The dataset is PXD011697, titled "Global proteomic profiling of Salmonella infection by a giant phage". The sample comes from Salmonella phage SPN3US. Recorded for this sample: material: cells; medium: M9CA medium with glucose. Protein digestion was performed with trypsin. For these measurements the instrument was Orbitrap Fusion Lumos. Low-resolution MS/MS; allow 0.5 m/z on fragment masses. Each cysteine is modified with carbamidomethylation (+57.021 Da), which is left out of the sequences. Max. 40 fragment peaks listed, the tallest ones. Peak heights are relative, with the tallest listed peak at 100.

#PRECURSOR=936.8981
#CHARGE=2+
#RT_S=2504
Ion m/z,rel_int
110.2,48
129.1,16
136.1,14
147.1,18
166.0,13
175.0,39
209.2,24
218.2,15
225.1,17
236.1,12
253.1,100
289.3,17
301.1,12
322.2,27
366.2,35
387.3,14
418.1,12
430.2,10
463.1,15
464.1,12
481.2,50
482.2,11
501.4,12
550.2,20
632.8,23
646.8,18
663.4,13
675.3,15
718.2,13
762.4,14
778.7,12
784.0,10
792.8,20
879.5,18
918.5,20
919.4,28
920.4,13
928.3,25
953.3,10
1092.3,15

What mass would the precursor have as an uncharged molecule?
Neutral mass = 2 × (m/z − 1.00728) = 1871.782 Da.

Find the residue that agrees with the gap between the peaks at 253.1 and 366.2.
Observed 113.1, residue mass 113.1, matched to leucine or isoleucine (L/I).

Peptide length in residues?
Number of residues: 16.

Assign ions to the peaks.
147.1 -> y1 +K | 218.2 -> y2 +A | 289.3 -> y3 +A | 418.1 -> y4 +E | 718.2 -> y6 +HY | 1092.3 -> y10 | 879.5 -> y15^2 | 253.1 -> b2 +DH | 366.2 -> b3 +L | 481.2 -> b4 +D | 953.3 -> b8 | 646.8 -> b11^2 +MAH | 792.8 -> b13^2 +YE | 129.1 -> y1-H2O | 236.1 -> b2-NH3 | 463.1 -> b4-H2O | 225.1 -> a2 | 110.2 -> immonium H | 136.1 -> immonium Y | 482.2 -> b4 iso1

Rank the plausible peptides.
DHLDYHGDMAHYEAAK [confident, 99%]

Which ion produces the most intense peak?
m/z 253.1 corresponds to b2, i.e. the first 2 residues (DH), charge 1+.